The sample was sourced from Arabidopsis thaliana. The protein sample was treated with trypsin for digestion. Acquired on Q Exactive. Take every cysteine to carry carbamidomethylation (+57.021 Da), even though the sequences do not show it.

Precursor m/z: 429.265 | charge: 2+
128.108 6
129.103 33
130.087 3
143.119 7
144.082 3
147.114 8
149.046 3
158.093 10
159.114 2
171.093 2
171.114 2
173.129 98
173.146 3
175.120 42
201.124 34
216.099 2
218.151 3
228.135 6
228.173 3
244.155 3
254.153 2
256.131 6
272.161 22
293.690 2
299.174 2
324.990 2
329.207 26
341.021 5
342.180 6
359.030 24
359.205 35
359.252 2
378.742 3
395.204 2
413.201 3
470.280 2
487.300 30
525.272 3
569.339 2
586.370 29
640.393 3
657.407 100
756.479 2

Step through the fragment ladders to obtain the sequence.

The precursor ion at m/z 429.265 carries charge 2+, so its neutral mass is 856.515 Da.

The y ladder begins at 19.018 (water plus a proton) and is read from the C-terminus:
y1 175.120: +156.102 = R
y3 359.205: +184.085 = a gap that fits P + S (order open)
y4 487.300: +128.095 = K
y5 586.370: +99.070 = V
y6 657.407: +71.037 = A
y7 756.479: +99.072 = V
MH+ - last y ion: 101.04 = T

b series, read from the N-terminus, beginning at a proton (1.007):
b2 201.124: +200.117 = a gap that fits L/I + S, or T + V (order open)
b3 272.161: +71.037 = A

These steps get as far as TVAVK[184.085]R, leaving the gaps open.

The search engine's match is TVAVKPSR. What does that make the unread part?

- PS: calculated 184.085, observed 184.085
The whole peptide comes to 856.513 Da, against 856.515 measured.

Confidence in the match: 99%
Assigned peaks: {"y1": 175.120, "y3": 359.205, "y4": 487.300, "y4^2+": 244.155, "y5": 586.370, "y5^2+": 293.690, "y6": 657.407, "y6^2+": 329.207, "y7": 756.479, "y7^2+": 378.742, "b2": 201.124, "b3": 272.161, "y1-NH3": 158.093, "y3-NH3": 342.180, "y5-NH3": 569.339, "b3-H2O": 254.153, "a2": 173.129, "int(VA-CO)": 143.119, "int(VA)": 171.114, "int(VK)": 228.173}